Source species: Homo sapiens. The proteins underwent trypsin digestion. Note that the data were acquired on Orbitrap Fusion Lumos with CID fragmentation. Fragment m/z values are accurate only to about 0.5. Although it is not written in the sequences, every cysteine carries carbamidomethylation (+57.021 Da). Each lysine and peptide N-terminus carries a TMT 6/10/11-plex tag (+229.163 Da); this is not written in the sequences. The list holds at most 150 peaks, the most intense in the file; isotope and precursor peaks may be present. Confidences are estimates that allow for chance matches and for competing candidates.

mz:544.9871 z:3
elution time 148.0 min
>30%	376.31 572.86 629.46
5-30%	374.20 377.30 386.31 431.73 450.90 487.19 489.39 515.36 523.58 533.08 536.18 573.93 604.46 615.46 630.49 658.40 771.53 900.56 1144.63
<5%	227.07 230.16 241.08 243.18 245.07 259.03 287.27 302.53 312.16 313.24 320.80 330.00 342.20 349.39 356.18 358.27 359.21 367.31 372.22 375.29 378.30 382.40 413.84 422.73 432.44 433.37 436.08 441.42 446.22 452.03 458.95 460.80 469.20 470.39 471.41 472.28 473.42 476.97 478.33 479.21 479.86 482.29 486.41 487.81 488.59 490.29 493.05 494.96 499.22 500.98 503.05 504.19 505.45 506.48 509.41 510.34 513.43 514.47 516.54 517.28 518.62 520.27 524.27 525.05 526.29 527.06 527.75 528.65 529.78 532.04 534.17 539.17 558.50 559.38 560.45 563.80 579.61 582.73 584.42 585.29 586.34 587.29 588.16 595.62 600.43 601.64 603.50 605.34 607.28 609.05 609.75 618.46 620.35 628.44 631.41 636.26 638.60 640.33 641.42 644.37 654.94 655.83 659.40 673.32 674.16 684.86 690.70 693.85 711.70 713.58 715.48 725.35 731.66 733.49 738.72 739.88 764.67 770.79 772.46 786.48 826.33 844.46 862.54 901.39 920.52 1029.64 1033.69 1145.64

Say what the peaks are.
376.31 y1, 489.39 y2, 604.46 y3, 733.49 y4, 367.31 y4^2, 431.73 y5^2, 559.38 b3, 658.40 b4, 771.53 b5, 386.31 b5^2, 900.56 b6, 450.90 b6^2, 515.36 b7^2, 1144.63 b8, 572.86 b8^2, 629.46 b9^2, 358.27 y1-18, 586.34 y3-18, 715.48 y4-18, 422.73 y5-18^2, 620.35 b9-18^2, 490.29 y2+i, 560.45 b3+i, 587.29 y3-18+i, 605.34 y3+i, 659.40 b4+i, 772.46 b5+i, 901.39 b6+i, 1145.64 b8+i

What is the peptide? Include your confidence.
ELSVLEEDIK
Chance of being right: 0.99
Competing matches: -

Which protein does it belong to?
E3 ubiquitin-protein ligase COP1 (COP1, Q8NHY2), residues 285 to 294.

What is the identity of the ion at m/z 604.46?
m/z 604.46 is identified as y3, representing the last 3 residues (DIK), charge 1+.